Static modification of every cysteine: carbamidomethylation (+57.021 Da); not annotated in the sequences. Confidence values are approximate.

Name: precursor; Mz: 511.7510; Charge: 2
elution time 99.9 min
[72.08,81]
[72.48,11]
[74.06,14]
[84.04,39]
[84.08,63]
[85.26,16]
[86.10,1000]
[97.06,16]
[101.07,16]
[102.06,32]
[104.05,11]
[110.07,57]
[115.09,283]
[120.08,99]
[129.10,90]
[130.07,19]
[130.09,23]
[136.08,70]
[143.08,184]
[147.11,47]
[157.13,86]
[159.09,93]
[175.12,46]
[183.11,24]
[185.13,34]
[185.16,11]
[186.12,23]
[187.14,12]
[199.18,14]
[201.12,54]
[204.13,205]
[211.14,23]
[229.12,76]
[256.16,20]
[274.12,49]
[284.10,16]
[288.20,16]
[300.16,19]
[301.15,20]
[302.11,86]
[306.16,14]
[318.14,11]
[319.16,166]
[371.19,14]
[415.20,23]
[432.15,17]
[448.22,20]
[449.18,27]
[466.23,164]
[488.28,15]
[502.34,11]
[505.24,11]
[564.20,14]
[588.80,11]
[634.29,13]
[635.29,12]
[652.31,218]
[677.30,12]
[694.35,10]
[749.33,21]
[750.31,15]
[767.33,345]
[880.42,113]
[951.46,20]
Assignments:
y(1): 147.11
y(2): 204.13
y(3): 319.16
y(4): 466.23
y(5): 652.31
y(6): 767.33
y(7): 880.42
y(8): 951.46
b(2): 143.08
b(3): 256.16
b(4): 371.19
y(1)-H2O: 129.10
y(1)-NH3: 130.09
y(2)-H2O: 186.12
y(3)-H2O: 301.15
y(4)-H2O: 448.22
y(5)-H2O: 634.29
y(5)-NH3 2+: 318.14
y(6)-H2O: 749.33
y(6)-NH3: 750.31
a(2): 115.09
AI-CO internal: 157.13
AI internal: 185.13
ID-CO internal: 201.12
ID internal: 229.12
DW-CO internal: 274.12
AID internal: 300.16
DW internal: 302.11
IDW internal: 415.20
DWF internal: 449.18
Imm-K-NH3: 84.08
Imm-L/I: 86.10
Imm-F: 120.08
Imm-W: 159.09
Possible identities: {"AAIDWFDGK": "99%"}
Modifications: none
Chemical formula: C48H67N11O14
Monoisotopic mass: 1021.4869 Da
Mass error: +0.5 ppm
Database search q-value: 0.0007
Observed mass: 1021.487 Da

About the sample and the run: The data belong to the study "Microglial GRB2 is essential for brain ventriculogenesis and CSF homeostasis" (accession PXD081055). This sample is of Mus musculus origin. Proteins were subjected to digestion with trypsin. Fragmentation by HCD; spectra measured on Q Exactive Plus.